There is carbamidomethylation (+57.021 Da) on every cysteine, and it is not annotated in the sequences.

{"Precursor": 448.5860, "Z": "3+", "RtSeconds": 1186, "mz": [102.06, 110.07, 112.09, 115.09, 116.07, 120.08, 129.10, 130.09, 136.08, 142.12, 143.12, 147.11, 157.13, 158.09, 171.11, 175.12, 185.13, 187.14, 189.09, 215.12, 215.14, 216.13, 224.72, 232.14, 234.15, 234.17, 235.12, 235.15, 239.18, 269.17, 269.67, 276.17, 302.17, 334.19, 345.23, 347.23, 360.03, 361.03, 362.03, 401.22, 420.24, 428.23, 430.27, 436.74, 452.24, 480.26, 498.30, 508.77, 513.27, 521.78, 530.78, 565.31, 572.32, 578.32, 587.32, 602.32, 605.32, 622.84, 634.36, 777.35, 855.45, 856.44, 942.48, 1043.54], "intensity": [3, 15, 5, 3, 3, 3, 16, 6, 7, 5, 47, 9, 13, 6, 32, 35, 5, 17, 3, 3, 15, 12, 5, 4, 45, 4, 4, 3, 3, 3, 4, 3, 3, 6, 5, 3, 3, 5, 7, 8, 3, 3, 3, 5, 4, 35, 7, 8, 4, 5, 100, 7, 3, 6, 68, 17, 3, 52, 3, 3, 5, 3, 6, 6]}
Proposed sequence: VAITSNRPQTTR
Chance of being right: 99%
Formula: C55H98N20O19
Theoretical neutral mass: 1342.7317 Da
Matched intensity: 66%
Stretches of unproven order: N6-R7, Q9-T10
Labelled peaks: {"530.78": "y9²⁺", "587.32": "y10²⁺", "622.84": "y11²⁺", "143.12": "a2", "480.26": "y8²⁺", "175.12": "y1", "171.11": "b2", "187.14": "int(IT-CO)", "602.32": "y5", "215.14": "int(IT)", "157.13": "int(AI-CO)", "578.32": "y10-H2O²⁺", "158.09": "y1-NH3", "942.48": "y8-NH3", "112.09": "imm. R-NH3", "521.78": "y9-H2O²⁺", "855.45": "y7-NH3", "436.74": "y7²⁺", "185.13": "int(AI)", "420.24": "b8²⁺", "189.09": "int(TS)", "276.17": "y2", "428.23": "y7-NH3²⁺", "302.17": "int(ITS)"}

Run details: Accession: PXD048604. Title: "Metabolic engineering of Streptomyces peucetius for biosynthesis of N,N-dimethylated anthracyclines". The sample material stems from Streptomyces peucetius subsp. caesius. Enzyme: trypsin. Instrument and fragmentation method: Q Exactive HF, HCD.